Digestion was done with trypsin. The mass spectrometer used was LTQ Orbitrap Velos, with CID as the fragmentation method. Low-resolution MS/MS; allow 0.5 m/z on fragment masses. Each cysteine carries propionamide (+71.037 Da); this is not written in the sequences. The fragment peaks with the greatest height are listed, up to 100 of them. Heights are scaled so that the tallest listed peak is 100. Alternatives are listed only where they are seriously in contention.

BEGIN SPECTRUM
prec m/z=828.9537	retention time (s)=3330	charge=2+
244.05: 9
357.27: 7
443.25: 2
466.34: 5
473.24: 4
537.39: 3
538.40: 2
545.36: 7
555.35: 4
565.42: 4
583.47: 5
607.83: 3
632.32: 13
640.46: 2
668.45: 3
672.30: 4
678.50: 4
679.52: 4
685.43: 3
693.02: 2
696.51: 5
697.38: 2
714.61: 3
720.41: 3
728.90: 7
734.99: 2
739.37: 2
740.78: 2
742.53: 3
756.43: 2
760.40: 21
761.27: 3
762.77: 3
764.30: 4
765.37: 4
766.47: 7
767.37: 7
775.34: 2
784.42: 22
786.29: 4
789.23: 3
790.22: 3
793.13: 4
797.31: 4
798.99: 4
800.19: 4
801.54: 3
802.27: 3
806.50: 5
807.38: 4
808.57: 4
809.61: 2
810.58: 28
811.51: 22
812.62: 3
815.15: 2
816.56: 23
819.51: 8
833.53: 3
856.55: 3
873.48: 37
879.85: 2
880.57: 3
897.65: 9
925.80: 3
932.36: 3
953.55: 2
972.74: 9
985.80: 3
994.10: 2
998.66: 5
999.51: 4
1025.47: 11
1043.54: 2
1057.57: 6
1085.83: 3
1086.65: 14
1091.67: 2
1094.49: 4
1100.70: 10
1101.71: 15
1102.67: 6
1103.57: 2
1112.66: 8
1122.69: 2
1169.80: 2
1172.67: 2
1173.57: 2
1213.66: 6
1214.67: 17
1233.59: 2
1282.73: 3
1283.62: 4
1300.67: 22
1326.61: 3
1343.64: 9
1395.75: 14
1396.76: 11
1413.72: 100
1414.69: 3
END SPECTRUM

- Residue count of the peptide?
  Its length is 15 residues.

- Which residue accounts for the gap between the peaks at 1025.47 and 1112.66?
  Gap 87.19: serine (S), residue mass 87.03.

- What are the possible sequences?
  SLIEQNVIQSGMIPK
P(correct): 99%

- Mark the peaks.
  244.05 is y(2); 357.27 is y(3); 443.25 is b(4); 545.36 is y(5); 632.32 is y(6); 685.43 is b(6); 756.43 is a(7); 760.40 is y(7); 761.27 is y(7) isotope; 766.47 is b(7)-H2O; 784.42 is b(7); 856.55 is y(8)-NH3; 873.48 is y(8); 880.57 is b(8)-NH3; 897.65 is b(8); 972.74 is y(9); 1025.47 is b(9); 1086.65 is y(10); 1094.49 is b(10)-H2O; 1112.66 is b(10); 1214.67 is y(11); 1282.73 is b(12)-H2O; 1283.62 is b(12)-NH3; 1300.67 is b(12); 1343.64 is y(12); 1395.75 is b(13)-H2O; 1413.72 is b(13); 1414.69 is b(13) isotope

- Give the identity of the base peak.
  Assignment for m/z 1413.72: b(13), i.e. the first 13 residues (SLIEQNVIQSGMI), charge 1+.

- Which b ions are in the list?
  b4, b6, b7, b8, b9, b10, b12 and b13.

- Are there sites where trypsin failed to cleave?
  The peptide contains none.

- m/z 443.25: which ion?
  What appears at m/z 443.25 is b(4), namely the first 4 residues (SLIE), charge 1+.